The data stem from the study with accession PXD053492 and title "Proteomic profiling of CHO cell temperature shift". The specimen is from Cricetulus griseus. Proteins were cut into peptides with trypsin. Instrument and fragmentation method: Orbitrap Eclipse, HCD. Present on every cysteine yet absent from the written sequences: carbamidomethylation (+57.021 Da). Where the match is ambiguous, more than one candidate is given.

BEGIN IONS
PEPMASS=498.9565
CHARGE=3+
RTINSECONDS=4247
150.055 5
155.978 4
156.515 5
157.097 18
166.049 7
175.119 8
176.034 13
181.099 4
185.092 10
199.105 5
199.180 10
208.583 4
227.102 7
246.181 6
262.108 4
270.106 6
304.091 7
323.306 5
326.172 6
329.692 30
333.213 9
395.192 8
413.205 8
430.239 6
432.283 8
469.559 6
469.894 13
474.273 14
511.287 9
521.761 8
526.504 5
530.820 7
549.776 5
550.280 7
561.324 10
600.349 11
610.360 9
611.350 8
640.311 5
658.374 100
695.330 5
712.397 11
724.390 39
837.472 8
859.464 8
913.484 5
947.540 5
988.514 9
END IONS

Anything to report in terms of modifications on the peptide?
Nope.

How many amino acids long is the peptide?
Number of residues: 14.

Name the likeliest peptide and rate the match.
* LKGPDVNLPEVSVK (99%)

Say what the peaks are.
658.374 [y6]; 724.390 [b7]; 329.692 [y6^2]; 561.324 [y5]; 333.213 [y3]; 511.287 [b5]; 610.360 [b6]; 432.283 [y4]; 413.205 [internal PEVS]; 837.472 [b8]; 227.102 [internal PE]; 246.181 [y2]; 326.172 [internal PEV]; 270.106 [internal GPD]

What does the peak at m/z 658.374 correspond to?
The ion y6 accounts for m/z 658.374: the last 6 residues (PEVSVK), charge 1+.

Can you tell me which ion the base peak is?
Assignment for m/z 658.374: y6, i.e. the last 6 residues (PEVSVK), charge 1+.

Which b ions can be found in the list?
b5, b6, b7 and b8.